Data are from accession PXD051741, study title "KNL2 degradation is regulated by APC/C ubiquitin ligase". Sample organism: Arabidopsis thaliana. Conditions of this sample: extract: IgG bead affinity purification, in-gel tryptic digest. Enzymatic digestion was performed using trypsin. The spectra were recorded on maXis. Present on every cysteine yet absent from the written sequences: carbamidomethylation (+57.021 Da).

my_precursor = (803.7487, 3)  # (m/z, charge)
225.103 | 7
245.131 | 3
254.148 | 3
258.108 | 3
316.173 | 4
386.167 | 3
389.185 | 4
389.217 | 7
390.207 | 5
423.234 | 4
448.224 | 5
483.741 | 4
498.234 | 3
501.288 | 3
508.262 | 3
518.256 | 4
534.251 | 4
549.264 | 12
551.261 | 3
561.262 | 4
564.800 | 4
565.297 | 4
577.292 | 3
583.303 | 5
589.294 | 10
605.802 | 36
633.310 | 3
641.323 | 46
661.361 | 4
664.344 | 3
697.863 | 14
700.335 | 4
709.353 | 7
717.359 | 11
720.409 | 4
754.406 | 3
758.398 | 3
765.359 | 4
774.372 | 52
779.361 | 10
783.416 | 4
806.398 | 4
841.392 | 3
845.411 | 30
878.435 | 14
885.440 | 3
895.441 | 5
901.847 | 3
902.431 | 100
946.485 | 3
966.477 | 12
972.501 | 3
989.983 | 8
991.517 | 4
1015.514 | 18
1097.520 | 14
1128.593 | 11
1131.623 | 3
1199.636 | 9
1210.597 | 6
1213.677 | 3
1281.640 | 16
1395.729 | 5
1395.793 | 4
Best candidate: SHVVNTAWAMLALIGAGQAEVDR, probability 99%
Modifications: none
Calculated monoisotopic mass: 2408.2271 Da
Matched intensity: 75%
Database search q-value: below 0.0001
Residues whose order the peaks leave open: S1-V4, N5-A7, V21-R23
Marked peaks: y9 (902.431), y7 (774.372), b12^2+ (641.323), b11^2+ (605.802), y8 (845.411), y10 (1015.514), b12 (1281.640), b13^2+ (697.863), b10 (1097.520), b9 (966.477), b10^2+ (549.264), y11 (1128.593), y6 (717.359), y5 (589.294), y12 (1199.636), y3 (389.217), b7 (709.353), b11 (1210.597), b8^2+ (448.224), b8 (895.441), y4 (518.256), y11^2+ 13C (565.297), b9^2+ (483.741), b4 (423.234), y11^2+ (564.800), b19^2+ (946.485), y10^2+ (508.262), b14^2+ (754.406), ML internal (245.131), GQAE internal (386.167)